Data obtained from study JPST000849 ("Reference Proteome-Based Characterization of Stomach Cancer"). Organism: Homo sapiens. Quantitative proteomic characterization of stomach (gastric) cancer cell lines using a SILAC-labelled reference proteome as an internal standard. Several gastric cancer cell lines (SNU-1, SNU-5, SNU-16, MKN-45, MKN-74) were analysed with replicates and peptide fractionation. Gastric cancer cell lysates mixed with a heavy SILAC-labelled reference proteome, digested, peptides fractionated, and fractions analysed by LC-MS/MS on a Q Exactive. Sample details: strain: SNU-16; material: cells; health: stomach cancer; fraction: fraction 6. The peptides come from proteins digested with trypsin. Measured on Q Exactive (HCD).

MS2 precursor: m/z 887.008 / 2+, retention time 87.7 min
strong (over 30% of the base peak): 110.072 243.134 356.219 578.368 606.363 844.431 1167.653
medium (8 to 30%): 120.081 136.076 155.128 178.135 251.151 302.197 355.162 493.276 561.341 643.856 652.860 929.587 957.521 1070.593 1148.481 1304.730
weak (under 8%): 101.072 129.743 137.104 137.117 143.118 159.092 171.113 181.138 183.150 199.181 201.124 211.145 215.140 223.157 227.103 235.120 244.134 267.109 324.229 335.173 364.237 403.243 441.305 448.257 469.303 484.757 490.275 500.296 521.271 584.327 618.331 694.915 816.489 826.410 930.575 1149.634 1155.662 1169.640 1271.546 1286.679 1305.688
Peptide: LELLHPIIPEQSTFK[+8.0142]
Est. probability: 99%
Could also be: n/a
Elemental formula: C77[13C]6H133N17[15N]2O23; Theoretical neutral mass: 1771.9964 Da; Matched intensity: 81%; Cleavages seen: 12 of 14; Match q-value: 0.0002; Protein: Protein SGT1 homolog (SUGT1, Q9Y2Z0); Residues: 222-236; Organism: Homo sapiens; Neutral mass: 1772.001 Da
Explained peaks: immonium Q (101.072); immonium H (110.072); immonium F (120.081); y1-H2O (137.117); y1 (155.128); PI-CO internal (183.150); PI internal (211.145); a2 (215.140); LH-CO internal (223.157); PE internal (227.103); HP internal (235.120); b2 (243.134); LH internal (251.151); y2 (302.197); PII internal (324.229); PEQ internal (355.162); b3 (356.219); LLH internal (364.237); y3 (403.243); a4 (441.305); b4 (469.303); y4 (490.275); ELLH internal (493.276); a5 (578.368); y10 2+ (584.327); b5 (606.363); y5 (618.331); y11-H2O 2+ (643.856); y11 2+ (652.860); b7 (816.489); y7-H2O (826.410); y7 (844.431); b8 (929.587); y8 (957.521); y9 (1070.593); y10-H2O (1149.634); y10 (1167.653)